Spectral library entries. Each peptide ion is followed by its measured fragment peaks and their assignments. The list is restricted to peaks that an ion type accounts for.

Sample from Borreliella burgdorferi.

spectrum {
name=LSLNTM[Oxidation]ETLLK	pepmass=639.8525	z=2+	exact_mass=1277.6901
1165.613/441 (y(10)+)
1148.592/94 (y(10)-NH3+)
1101.615/281 (y(10)-CH4SO+)
1078.581/310 (y(9)+)
1014.583/239 (y(9)-CH4SO+)
965.499/998 (y(8)+)
948.474/310 (y(8)-NH3+)
947.487/165 (y(8)-H2O+)
901.500/547 (y(8)-CH4SO+)
851.456/674 (y(7)+)
787.458/365 (y(7)-CH4SO+)
750.409/291 (y(6)+)
686.407/124 (y(6)-CH4SO+)
603.373/205 (y(5)+)
574.802/92 (y(10)-NH3++)
531.285/187 (y(9)-NH3++)
530.791/122 (y(9)-H2O++)
474.743/112 (y(8)-NH3++)
474.330/297 (y(4)+)
474.248/146 (y(8)-H2O++)
373.282/149 (y(3)+)
296.198/211 (b(3)-H2O+)
260.198/348 (y(2)+)
242.187/90 (y(2)-H2O+)
201.124/638 (b(2)+)
183.113/234 (b(2)-H2O+)
173.129/847 (a(2)+)
147.113/779 (y(1)+)
130.087/408 (y(1)-NH3+)
129.103/1000 (y(1)-H2O+)
102.055/178 (imm E)
87.056/84 (imm N)
}
How sure: 99%

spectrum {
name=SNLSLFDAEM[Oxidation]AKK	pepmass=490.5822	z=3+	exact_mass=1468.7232
1091.581/123 (y(10)-CH4SO+)
955.455/937 (y(8)+)
891.458/398 (y(8)-CH4SO+)
808.387/1000 (y(7)+)
744.388/442 (y(7)-CH4SO+)
693.361/390 (y(6)+)
629.362/217 (y(6)-CH4SO+)
622.322/181 (y(5)+)
578.290/234 (y(10)++)
534.775/148 (y(9)++)
493.281/135 (y(4)+)
478.232/442 (y(8)++)
446.234/106 (y(8)-CH4SO++)
385.173/124 (b(4)-NH3+)
298.140/121 (b(3)-NH3+)
275.208/102 (y(2)+)
202.083/915 (b(2)+)
185.056/240 (b(2)-NH3+)
174.088/119 (a(2)+)
147.113/391 (y(1)+)
130.087/218 (y(1)-NH3+)
129.102/642 (y(1)-H2O+)
120.081/879 (imm F)
102.055/143 (imm E)
}
How sure: 99%